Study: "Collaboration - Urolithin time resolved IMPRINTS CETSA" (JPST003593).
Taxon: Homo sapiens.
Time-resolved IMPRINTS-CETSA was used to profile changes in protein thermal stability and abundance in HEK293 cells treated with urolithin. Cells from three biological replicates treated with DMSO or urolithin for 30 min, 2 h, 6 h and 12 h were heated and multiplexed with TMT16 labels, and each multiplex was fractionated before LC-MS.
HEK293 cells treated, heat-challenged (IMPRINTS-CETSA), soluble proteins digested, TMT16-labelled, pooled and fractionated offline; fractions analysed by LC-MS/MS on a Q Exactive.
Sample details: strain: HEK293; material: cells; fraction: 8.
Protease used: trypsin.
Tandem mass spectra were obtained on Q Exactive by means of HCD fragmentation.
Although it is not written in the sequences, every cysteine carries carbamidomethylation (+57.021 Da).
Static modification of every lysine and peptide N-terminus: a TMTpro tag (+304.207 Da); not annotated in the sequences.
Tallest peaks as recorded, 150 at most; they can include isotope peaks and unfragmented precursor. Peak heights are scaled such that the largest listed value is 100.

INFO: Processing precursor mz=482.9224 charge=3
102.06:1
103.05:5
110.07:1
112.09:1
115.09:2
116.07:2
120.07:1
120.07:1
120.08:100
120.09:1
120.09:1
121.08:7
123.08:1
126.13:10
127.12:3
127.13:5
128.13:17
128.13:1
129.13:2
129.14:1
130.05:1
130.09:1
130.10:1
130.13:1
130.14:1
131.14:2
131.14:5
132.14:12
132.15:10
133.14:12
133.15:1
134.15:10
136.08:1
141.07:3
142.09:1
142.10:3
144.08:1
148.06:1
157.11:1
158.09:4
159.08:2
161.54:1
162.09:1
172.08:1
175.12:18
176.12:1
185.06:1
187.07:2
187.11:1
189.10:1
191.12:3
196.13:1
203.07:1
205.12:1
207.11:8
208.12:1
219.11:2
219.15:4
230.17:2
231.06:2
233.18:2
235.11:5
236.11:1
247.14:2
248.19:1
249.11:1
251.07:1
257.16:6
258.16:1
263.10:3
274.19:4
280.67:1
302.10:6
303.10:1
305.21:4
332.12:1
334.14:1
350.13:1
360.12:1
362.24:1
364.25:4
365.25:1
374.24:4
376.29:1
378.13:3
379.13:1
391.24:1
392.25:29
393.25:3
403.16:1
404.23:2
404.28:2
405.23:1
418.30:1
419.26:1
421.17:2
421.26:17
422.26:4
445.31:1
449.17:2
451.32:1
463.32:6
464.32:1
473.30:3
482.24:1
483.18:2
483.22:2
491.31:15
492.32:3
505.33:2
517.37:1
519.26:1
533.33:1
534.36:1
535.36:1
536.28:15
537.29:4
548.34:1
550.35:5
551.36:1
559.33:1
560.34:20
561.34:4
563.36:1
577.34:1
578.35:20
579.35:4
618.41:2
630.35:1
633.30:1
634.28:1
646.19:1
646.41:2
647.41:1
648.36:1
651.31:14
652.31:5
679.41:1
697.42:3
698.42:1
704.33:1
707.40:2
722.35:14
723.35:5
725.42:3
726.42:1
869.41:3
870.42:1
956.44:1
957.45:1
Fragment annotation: 175.12 [y(1)+]; 274.19 [y(2)+]; 421.26 [y(3)+]; 536.28 [y(4)+]; 651.31 [y(5)+]; 722.35 [y(6)+]; 869.41 [y(7)+]; 956.44 [y(8)+]; 392.25 [b(1)+]; 491.31 [b(2)+]; 578.35 [b(3)+]; 725.42 [b(4)+]; 157.11 [y(1)-H2O+]; 158.09 [y(1)-NH3+]; 257.16 [y(2)-NH3+]; 404.23 [y(3)-NH3+]; 519.26 [y(4)-NH3+]; 633.30 [y(5)-H2O+]; 634.28 [y(5)-NH3+]; 704.33 [y(6)-H2O+]; 473.30 [b(2)-H2O+]; 560.34 [b(3)-H2O+]; 707.40 [b(4)-H2O+]; 364.25 [a(1)+]; 463.32 [a(2)+]; 550.35 [a(3)+]; 697.42 [a(4)+]; 159.08 [AD-CO internal]; 187.07 [AD internal]; 187.11 [VS internal]; 191.12 [FA-CO internal]; 203.07 [DD-CO internal]; 207.11 [SF-CO internal]; 219.11 [FA internal]; 219.15 [FV-CO internal]; 231.06 [DD internal]; 235.11 [SF internal]; 247.14 [FV internal]; 263.10 [DF internal]; 302.10 [ADD internal]; 334.14 [FAD internal]; 378.13 [DDF internal]; 421.17 [SFAD internal]; 449.17 [FADD internal]; 112.09 [R-NH3 immonium]; 120.08 [F immonium]; 305.21 [tag ion]; 126.13 [reporter ion]; 127.12 [reporter ion]; 127.13 [reporter ion]; 128.13 [reporter ion]; 128.13 [reporter ion]; 129.13 [reporter ion]; 129.14 [reporter ion]; 130.13 [reporter ion]; 130.14 [reporter ion]; 131.14 [reporter ion]; 131.14 [reporter ion]; 132.14 [reporter ion]; 132.15 [reporter ion]; 133.14 [reporter ion]; 133.15 [reporter ion]; 134.15 [reporter ion]; 121.08 [F immonium 13C]; 176.12 [y(1)+ 13C]; 208.12 [SF-CO internal 13C]; 236.11 [SF internal 13C]; 258.16 [y(2)-NH3+ 13C]; 303.10 [ADD internal 13C]; 365.25 [a(1)+ 13C]; 379.13 [DDF internal 13C]; 393.25 [b(1)+ 13C]; 405.23 [y(3)-NH3+ 13C]; 422.26 [y(3)+ 13C]; 464.32 [a(2)+ 13C]; 492.32 [b(2)+ 13C]; 537.29 [y(4)+ 13C]; 551.36 [a(3)+ 13C]; 561.34 [b(3)-H2O+ 13C]; 579.35 [b(3)+ 13C]; 652.31 [y(5)+ 13C]; 698.42 [a(4)+ 13C]; 723.35 [y(6)+ 13C]; 726.42 [b(4)+ 13C]; 870.42 [y(7)+ 13C]; 957.45 [y(8)+ 13C]
Matches: {"SVSFADDFVR": 0.99}
Modified residues: only the fixed ones | Chemical formula: C59[13C]7H100N14[15N]2O20 | Bond coverage: 9 of 9 | Protein match: Serpin H1 (SERPINH1, P50454) | Residues whose order the peaks leave open: none